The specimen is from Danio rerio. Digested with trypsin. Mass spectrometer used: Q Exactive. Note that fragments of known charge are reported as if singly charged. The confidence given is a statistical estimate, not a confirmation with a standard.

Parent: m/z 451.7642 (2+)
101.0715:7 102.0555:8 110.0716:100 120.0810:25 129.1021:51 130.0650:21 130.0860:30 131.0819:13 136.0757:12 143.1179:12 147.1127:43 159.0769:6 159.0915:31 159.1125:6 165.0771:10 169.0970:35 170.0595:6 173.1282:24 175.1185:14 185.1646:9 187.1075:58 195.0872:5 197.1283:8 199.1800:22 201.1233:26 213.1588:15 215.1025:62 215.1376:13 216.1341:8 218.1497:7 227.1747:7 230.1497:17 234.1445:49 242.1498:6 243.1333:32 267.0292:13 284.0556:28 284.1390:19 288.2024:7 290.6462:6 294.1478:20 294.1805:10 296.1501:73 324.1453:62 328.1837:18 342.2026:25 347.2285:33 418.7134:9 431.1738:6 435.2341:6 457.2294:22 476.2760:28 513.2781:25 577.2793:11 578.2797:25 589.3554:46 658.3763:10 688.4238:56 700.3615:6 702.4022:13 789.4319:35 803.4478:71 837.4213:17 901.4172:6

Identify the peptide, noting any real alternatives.
VDVLEISK
Reliability: confident, 99%

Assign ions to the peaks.
147.1127 = y1, 234.1445 = y2, 347.2285 = y3, 476.2760 = y4, 589.3554 = y5, 688.4238 = y6, 803.4478 = y7, 215.1025 = b2, 129.1021 = y1-H2O, 130.0860 = y1-NH3, 216.1341 = y2-H2O, 187.1075 = a2, 328.1837 = internal DVL, 342.2026 = internal VLE, 457.2294 = internal DVLE, 102.0555 = imm(E)

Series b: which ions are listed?
b2.

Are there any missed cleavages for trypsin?
Missed sites: 0.

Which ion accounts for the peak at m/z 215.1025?
m/z 215.1025 corresponds to b2, i.e. the first 2 residues (VD), charge 1+.

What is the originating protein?
Titin isoform X1 (ttn.1, A0AC58GHJ4), residues 13085 to 13092.